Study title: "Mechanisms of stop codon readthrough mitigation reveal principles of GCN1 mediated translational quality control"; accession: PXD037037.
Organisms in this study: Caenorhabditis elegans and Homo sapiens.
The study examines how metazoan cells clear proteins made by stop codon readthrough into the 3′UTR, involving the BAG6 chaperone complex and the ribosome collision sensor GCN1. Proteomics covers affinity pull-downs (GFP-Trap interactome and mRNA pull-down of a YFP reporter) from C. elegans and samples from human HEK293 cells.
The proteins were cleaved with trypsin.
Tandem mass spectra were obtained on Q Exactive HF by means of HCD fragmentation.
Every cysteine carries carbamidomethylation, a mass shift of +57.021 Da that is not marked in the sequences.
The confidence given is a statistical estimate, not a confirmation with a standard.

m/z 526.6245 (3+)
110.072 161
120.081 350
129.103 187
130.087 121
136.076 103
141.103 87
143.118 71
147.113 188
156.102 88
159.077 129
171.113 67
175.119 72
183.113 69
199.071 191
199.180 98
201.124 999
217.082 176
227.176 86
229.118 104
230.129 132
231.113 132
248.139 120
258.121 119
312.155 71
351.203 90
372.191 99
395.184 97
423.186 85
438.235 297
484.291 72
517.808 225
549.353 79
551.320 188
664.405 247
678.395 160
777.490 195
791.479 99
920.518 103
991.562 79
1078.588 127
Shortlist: {"DITGLSAEIEVFRK": 0.99}
PTMs: none
Theoretical neutral mass: 1576.8461 Da
Bonds covered: 8 of 13
Source protein: Intermediate filament protein ifc-2 (ifc-2, Q21067)
Species: Caenorhabditis elegans
Peak assignments: 120.081: immonium F | 129.103: y1-H2O | 130.087: y1-NH3 | 143.118: internal GL-CO | 147.113: y1 | 159.077: internal TG | 171.113: internal GL | 201.124: a2 | 229.118: b2 | 312.155: b3-H2O | 549.353: y4 | 678.395: y5 | 791.479: y6 | 920.518: y7 | 991.562: y8 | 1078.588: y9